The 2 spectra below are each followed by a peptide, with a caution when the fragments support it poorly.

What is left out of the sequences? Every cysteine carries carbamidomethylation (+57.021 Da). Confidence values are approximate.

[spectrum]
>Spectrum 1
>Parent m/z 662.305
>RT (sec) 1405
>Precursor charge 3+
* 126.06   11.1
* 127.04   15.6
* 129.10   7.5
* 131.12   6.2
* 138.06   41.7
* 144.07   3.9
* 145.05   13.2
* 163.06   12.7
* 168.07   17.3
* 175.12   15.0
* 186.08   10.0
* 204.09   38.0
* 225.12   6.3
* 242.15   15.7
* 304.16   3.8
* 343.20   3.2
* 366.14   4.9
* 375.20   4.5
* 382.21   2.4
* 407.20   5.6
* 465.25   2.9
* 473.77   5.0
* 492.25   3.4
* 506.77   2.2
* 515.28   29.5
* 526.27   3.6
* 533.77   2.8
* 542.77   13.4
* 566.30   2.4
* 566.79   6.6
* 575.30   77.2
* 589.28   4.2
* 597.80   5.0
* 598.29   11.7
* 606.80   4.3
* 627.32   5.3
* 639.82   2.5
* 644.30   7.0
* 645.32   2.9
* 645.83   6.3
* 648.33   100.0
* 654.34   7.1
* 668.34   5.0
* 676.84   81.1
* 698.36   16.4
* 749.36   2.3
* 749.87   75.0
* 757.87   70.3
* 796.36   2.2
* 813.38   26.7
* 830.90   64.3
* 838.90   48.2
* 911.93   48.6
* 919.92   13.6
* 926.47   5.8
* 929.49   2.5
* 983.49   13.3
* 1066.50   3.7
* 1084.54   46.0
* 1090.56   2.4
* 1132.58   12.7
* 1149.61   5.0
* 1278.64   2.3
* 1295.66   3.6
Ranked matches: unidentified
Observed mass: 1983.893 Da

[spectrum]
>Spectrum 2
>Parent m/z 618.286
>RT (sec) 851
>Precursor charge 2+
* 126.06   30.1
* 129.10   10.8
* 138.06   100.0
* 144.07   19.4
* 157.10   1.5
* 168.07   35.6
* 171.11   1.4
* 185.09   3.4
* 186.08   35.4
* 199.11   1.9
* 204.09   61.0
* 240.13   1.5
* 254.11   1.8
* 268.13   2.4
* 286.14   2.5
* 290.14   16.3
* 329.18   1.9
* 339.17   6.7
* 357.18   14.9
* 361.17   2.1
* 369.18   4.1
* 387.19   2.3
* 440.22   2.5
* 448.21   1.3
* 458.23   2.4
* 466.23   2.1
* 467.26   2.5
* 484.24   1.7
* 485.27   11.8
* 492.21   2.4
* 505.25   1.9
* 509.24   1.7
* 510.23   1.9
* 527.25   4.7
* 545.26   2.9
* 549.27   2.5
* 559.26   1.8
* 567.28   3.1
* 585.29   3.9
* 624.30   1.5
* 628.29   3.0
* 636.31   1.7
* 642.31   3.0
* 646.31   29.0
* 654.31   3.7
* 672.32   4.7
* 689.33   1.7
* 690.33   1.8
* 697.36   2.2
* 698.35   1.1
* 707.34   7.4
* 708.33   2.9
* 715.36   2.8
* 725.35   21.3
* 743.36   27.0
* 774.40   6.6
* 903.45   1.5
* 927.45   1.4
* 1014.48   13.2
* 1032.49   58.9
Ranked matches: {"EEKPTSAPSS with O-linked sugar of composition HexNAc1 (+203.079 Da); the site is not settled": "fairly high, 90%"}
Observed mass: 1234.557 Da
Labelled peaks: 138.06 [HexNAc fragment], 144.07 [HexNAc fragment], 157.10 [internal-PS-28], 168.07 [HexNAc-2H2O], 171.11 [internal-PT-28], 185.09 [internal-PS], 186.08 [HexNAc-H2O], 199.11 [internal-PT], 204.09 [HexNAc], 268.13 [internal-PTS-18], 286.14 [internal-PTS], 290.14 [y3], 357.18 [internal-PTSA], 361.17 [y4], 369.18 [b3-18], 387.19 [b3], 448.21 [y5], 466.23 [b4-18], 484.24 [b4], 567.28 [b5-18], 585.29 [b5], 628.29 [y7-18], 646.31 [y7], 654.31 [b6-18], 672.32 [b6], 715.36 [a7], 725.35 [b7-18], 743.36 [b7], 774.40 [y8], 903.45 [y9], 927.45 [b9], 1032.49 [Y0]

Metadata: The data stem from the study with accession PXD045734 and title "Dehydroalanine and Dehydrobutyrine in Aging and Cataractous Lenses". The biological material was derived from Homo sapiens. Protein cleavage by trypsin. Acquisition: HCD on Q Exactive.